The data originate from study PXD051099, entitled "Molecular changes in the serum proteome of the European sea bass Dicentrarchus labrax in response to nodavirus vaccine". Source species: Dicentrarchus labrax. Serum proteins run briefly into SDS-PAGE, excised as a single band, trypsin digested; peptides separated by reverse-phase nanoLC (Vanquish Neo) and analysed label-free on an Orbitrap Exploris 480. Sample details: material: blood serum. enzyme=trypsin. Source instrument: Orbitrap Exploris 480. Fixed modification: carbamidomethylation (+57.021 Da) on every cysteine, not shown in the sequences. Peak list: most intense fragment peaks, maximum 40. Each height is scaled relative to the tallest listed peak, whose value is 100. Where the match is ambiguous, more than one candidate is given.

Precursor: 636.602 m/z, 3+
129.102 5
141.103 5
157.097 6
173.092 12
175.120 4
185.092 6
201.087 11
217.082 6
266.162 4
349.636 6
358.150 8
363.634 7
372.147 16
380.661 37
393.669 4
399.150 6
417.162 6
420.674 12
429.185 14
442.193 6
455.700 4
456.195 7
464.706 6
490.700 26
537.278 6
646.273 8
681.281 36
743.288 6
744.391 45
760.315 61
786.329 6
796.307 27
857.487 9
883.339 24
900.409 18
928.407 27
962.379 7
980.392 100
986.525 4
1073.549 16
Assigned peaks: y1 = 175.120, y6 = 681.281, y7 = 796.307, y8 = 883.339, y9 = 980.392, y9 2+ = 490.700, b5 = 646.273, b6 = 760.315, b6 2+ = 380.661, b7 2+ = 429.185, b8 = 928.407, b8 2+ = 464.706, y9-H2O = 962.379, b6-NH3 = 743.288, b6-NH3 2+ = 372.147, b7-NH3 2+ = 420.674, b8-H2O 2+ = 455.700, b8-NH3 2+ = 456.195, a8 = 900.409, internal PS-CO = 157.097, internal PS = 185.092
Candidate peptides:
#1 SRQCNNPAPSN(+0.98)GGMTCR (secure)
Chemical formula: C71H118N28O28S3
Bonds covered: 8 of 16
Observed mass: 1906.784 Da